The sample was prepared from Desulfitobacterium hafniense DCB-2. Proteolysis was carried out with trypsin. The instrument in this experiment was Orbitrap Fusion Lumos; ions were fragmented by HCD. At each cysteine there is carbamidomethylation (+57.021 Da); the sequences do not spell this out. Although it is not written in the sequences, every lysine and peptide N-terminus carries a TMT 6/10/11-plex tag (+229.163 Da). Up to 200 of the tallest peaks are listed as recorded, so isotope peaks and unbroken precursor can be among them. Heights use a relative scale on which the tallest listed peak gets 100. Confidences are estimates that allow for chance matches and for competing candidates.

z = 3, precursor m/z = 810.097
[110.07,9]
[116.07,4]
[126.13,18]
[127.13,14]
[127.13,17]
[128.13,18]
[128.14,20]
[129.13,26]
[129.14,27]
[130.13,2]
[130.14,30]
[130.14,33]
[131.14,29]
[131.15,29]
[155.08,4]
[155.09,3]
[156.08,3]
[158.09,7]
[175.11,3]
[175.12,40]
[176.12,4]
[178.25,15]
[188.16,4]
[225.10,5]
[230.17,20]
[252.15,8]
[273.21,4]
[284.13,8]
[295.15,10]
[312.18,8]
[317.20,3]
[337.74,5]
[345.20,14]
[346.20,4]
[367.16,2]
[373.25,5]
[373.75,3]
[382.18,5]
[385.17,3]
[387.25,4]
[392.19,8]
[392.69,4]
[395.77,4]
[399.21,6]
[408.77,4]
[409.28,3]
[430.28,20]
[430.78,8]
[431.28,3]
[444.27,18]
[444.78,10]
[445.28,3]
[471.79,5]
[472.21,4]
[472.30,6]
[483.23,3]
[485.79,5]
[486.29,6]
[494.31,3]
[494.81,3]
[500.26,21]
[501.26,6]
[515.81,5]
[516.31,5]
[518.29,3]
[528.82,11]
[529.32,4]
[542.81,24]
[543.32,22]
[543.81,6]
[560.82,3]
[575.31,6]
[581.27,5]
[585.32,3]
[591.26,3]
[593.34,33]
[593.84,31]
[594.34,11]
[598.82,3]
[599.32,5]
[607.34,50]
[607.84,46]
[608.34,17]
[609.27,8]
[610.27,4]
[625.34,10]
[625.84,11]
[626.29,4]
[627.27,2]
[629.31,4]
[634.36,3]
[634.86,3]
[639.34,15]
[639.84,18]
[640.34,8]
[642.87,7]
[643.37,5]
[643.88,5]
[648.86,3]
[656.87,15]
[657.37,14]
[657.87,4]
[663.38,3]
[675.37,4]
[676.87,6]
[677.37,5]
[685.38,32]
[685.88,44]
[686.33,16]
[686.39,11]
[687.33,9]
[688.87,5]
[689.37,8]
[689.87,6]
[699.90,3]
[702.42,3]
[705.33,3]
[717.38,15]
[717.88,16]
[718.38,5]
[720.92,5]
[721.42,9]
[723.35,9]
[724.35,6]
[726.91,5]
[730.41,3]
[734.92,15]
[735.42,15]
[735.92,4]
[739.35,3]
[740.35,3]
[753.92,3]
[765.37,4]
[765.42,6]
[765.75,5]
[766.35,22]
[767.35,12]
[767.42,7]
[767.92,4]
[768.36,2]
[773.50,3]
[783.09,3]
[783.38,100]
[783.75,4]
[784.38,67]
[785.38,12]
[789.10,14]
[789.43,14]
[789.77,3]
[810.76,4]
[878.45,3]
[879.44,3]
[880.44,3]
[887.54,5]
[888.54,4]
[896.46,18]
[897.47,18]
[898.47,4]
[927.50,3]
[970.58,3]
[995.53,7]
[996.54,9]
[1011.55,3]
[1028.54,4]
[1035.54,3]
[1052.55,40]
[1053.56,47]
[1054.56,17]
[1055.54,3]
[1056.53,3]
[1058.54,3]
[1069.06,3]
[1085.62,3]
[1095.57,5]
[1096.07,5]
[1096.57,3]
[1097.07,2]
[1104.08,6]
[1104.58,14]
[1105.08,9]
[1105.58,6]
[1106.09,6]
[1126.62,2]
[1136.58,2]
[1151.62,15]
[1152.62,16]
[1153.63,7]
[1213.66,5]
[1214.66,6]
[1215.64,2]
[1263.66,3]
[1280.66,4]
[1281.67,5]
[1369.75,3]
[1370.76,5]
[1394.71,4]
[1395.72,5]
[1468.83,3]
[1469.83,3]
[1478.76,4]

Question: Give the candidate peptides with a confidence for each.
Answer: DKANM[Oxidation]NEVGVIPGETSHR [99%]

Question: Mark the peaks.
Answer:
H immonium	110.07
reporter	126.13
reporter	127.13
reporter	127.13
reporter	128.13
reporter	128.14
reporter	129.13
reporter	129.14
reporter	130.13
reporter	130.14
reporter	130.14
reporter	131.14
reporter	131.15
y1-NH3	158.09
y1	175.12
y1 isotope	176.12
intact tag	230.17
int. PGE	284.13
y2-NH3	295.15
y2	312.18
a1	317.20
b1	345.20
b1 isotope	346.20
y3-NH3	382.18
int. PGET	385.17
b3^2+	387.25
y7^2+	392.19
y7^2+ isotope	392.69
y3	399.21
b4^2+	444.27
b4^2+ isotope	444.78
b4^2+ 2nd isotope	445.28
int. PGETS	472.21
y4-NH3	483.23
y4	500.26
y4 isotope	501.26
int. PGETSH	609.27
int. PGETSH isotope	610.27
y5	629.31
b7^2+	639.34
b7^2+ isotope	639.84
b7^2+ 2nd isotope	640.34
y6	686.33
y6 isotope	687.33
b8^2+	688.87
b8^2+ isotope	689.37
b8^2+ 2nd isotope	689.87
b9^2+	717.38
b9^2+ isotope	717.88
b9^2+ 2nd isotope	718.38
y7-H2O	765.37
y7-NH3	766.35
y7-NH3 isotope	767.35
y7-NH3 2nd isotope	768.36
b3	773.50
y7	783.38
y7 isotope	784.38
y7 2nd isotope	785.38
y8-H2O	878.45
y8-NH3	879.44
y8-NH3 isotope	880.44
b4	887.54
b4 isotope	888.54
y8	896.46
y8 isotope	897.47
y8 2nd isotope	898.47
b5-CH4SO	970.58
y9	995.53
y10	1052.55
y10 isotope	1053.56
y10 2nd isotope	1054.56
y11	1151.62
y11 isotope	1152.62
y11 2nd isotope	1153.63
b7-CH4SO	1213.66
b7-CH4SO isotope	1214.66
y12	1280.66
y12 isotope	1281.67
b9-CH4SO	1369.75
y13	1394.71
y13 isotope	1395.72
b10-CH4SO	1468.83
b10-CH4SO isotope	1469.83

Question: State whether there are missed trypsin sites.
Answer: 1, on the C-terminal side of K2.

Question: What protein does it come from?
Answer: Iron-sulfur cluster carrier protein (Dhaf_3049, B8G011), residues 88 to 105.